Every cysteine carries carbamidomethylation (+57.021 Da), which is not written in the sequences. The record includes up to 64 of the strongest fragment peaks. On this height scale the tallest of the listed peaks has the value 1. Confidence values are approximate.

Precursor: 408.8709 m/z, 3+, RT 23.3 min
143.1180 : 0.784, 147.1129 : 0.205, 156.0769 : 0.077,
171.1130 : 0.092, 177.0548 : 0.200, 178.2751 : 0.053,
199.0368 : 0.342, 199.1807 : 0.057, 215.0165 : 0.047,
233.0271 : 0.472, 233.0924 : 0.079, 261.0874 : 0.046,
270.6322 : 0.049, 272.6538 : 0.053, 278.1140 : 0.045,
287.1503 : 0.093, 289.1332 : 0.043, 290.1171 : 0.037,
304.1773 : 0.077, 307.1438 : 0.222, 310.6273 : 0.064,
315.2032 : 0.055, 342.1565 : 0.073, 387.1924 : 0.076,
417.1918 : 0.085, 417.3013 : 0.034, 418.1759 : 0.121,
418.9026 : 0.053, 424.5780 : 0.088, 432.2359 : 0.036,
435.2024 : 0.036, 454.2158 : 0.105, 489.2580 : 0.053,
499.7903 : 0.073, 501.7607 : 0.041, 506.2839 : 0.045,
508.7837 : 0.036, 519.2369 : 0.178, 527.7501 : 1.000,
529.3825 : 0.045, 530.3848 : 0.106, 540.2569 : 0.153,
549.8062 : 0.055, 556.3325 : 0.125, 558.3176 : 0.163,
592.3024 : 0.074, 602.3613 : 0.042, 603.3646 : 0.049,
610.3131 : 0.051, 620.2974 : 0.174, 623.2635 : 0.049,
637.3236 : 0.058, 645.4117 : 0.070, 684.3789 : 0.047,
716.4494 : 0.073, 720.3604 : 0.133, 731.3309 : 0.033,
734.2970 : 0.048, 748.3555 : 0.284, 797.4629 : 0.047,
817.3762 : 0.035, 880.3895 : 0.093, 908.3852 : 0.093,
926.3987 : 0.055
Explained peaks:
  143.1180 a2
  147.1129 y1
  171.1130 b2
  289.1332 y2-H2O
  290.1171 y2-NH3
  307.1438 y2
  387.1924 b7-NH3²⁺
  417.1918 y3-H2O
  418.1759 y3-NH3
  432.2359 int FRQ
  435.2024 y3
  454.2158 y7²⁺
  489.2580 int FRQG
  519.2369 y8-NH3²⁺
  527.7501 y8²⁺
  623.2635 y5
  734.2970 y6-NH3
Top hit: GLFRQGMQCK
ID confidence: 0.99
Competing matches: n/a
Monoisotopic mass: 1223.5903 Da | Cleavages seen: 6 of 9 | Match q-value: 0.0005

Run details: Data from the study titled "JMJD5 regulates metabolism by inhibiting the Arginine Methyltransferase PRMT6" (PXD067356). Organisms in this study: Homo sapiens and Mus musculus. The proteins were cleaved with trypsin. Instrument = Orbitrap Fusion Lumos; fragmentation = HCD.